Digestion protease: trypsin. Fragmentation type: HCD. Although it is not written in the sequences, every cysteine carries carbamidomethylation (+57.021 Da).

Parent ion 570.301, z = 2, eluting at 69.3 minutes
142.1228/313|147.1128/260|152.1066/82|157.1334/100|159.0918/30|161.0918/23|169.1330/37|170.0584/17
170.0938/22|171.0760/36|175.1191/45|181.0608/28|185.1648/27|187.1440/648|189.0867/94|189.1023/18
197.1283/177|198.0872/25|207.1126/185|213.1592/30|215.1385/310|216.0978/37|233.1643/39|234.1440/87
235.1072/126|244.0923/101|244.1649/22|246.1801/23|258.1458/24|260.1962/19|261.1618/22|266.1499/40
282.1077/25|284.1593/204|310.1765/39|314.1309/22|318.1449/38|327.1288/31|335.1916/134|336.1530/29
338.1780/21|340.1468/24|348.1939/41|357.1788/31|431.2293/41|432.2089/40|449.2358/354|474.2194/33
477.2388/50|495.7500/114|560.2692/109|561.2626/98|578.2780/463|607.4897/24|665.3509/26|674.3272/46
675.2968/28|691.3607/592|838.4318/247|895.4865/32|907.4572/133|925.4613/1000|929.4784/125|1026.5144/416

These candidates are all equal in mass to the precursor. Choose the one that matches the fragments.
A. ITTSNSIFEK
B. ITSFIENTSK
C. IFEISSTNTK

Answer: B, ITSFIENTSK. b and y ions matched to peaks: 4 for A, 10 for B and 3 for C.

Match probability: 99%
Assigned peaks: y1 +K (147.11) | y2 +S (234.14) | y3 +T (335.19) | y5 +EN (578.28) | y7 +FI (838.43) | y8 +S (925.46) | y9 +T (1026.51) | b2 +IT (215.14) | b4 +SF (449.24) | b6 +IE (691.36) | y4-NH3 (432.21) | y5-H2O (560.27) | y6-NH3 (674.33) | y8-H2O (907.46) | b2-H2O (197.13) | b3-H2O (284.16) | b4-H2O (431.23) | a2 (187.14) | internal TS-CO (161.09) | internal TS-H2O (171.08) | internal TS (189.09) | internal NT-H2O (198.09) | internal SF-CO (207.11) | internal NT (216.10) | internal FI-CO (233.16) | internal SF (235.11) | internal EN (244.09) | internal FI (261.16) | internal TSF-H2O (318.14) | internal TSF (336.15) | internal SFI (348.19) | internal IEN (357.18)